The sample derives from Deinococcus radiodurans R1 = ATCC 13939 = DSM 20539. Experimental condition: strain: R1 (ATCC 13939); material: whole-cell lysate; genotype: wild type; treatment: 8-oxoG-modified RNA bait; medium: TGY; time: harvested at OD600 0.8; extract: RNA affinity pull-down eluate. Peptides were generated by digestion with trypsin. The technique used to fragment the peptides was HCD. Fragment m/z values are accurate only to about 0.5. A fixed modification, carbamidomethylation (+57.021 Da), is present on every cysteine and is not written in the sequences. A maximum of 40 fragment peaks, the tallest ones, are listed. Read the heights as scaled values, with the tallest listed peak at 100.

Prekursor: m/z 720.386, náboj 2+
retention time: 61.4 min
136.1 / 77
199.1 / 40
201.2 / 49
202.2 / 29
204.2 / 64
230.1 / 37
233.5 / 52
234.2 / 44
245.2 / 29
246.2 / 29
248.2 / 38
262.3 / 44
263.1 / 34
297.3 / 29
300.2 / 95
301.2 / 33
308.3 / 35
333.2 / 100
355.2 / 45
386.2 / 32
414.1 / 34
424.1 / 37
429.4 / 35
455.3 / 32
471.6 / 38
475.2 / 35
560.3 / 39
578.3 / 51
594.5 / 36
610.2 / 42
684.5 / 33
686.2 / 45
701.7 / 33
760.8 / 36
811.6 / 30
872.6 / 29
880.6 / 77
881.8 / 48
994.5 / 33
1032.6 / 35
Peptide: NFALNPELSAVHK
Match confidence: 0.90
Also possible: nothing close
Theoretical neutral mass: 1438.7569 Da
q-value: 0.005
Protein: Ribosomal RNA large subunit methyltransferase DR_0049 (DR_0049, Q9RYA1)
Stretches of unproven order: N1-F2, P6-K13
Ions assigned:
880.6 y8
994.5 y9
262.3 b2
333.2 b3
560.3 b5
245.2 b2-NH3
234.2 a2
881.8 y8 iso1